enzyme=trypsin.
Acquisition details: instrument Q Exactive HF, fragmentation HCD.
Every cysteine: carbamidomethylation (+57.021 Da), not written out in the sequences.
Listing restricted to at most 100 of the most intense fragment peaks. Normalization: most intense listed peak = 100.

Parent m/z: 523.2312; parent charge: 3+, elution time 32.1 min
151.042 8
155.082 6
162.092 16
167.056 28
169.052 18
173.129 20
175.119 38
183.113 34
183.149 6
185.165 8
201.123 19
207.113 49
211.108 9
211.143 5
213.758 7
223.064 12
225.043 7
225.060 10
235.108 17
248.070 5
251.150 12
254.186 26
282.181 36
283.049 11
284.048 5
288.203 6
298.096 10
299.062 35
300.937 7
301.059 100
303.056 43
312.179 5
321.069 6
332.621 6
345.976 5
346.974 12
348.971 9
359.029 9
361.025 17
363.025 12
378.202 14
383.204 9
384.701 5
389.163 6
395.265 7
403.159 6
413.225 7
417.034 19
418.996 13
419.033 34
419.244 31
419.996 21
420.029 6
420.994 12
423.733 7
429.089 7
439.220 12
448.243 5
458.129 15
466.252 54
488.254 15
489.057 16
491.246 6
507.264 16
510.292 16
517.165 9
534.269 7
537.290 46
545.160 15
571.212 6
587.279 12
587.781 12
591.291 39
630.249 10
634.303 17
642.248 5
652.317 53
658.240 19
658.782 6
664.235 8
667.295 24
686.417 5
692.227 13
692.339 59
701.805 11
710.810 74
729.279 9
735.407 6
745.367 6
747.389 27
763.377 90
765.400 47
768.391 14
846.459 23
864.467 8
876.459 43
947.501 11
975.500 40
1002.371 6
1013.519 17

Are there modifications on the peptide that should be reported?
No, nothing to report.

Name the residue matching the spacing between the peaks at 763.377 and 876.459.
Spacing 113.082 -> leucine or isoleucine (L/I), residue mass 113.084.

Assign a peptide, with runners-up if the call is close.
{"FSCCHLATGDMLR": "99%"}

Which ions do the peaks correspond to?
175.119 y1, 288.203 y2, 419.244 y3, 534.269 y4, 591.291 y5, 692.339 y6, 763.377 y7, 876.459 y8, 1013.519 y9, 507.264 y9(2+), 587.279 y10(2+), 667.295 y11(2+), 710.810 y12(2+), 235.108 b2, 692.227 b5, 403.159 b6(2+), 745.367 y7-H2O, 658.782 y11-NH3(2+), 701.805 y12-H2O(2+), 207.113 a2, 664.235 a5, 458.129 int CCH, 545.160 int SCCH, 571.212 int CCHL, 587.781 y10(2+)+i